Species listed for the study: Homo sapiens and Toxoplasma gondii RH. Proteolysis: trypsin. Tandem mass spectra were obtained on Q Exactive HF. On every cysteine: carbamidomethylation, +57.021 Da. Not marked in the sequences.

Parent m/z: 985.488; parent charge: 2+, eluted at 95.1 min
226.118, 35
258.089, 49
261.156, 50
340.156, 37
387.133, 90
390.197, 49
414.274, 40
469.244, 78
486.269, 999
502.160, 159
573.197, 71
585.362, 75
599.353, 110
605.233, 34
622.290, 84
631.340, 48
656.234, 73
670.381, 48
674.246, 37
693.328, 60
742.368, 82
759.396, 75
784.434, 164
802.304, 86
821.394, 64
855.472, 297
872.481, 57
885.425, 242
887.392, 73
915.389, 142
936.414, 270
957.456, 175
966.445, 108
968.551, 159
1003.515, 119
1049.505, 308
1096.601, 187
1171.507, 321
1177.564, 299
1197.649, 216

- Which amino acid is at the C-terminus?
  Lysine [K].

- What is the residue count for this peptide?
  The peptide is 18 residues long.

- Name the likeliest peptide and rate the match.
  1. TVPCEDATQLANALPQNK (confidence 0.99)

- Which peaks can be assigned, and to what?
  * 226.118 = internal PQ
* 258.089 = internal PC
* 261.156 = y2
* 387.133 = internal PCE
* 469.244 = y4-17
* 486.269 = y4
* 502.160 = internal PCED
* 573.197 = internal PCEDA
* 599.353 = y5
* 670.381 = y6
* 674.246 = internal PCEDAT
* 784.434 = y7
* 855.472 = y8
* 885.425 = y16^2
* 968.551 = y9
* 1096.601 = y10
* 1197.649 = y11
Likely interfering peptide: GQEGLHAQDIQQQQQEEMIQQLNEK (3+, m/z 984.14): y3 390.197, y5 631.340, b7 693.328, y6 759.396, b8 821.394, y7 872.481, b9 936.414, b10 1049.505, b11 1177.564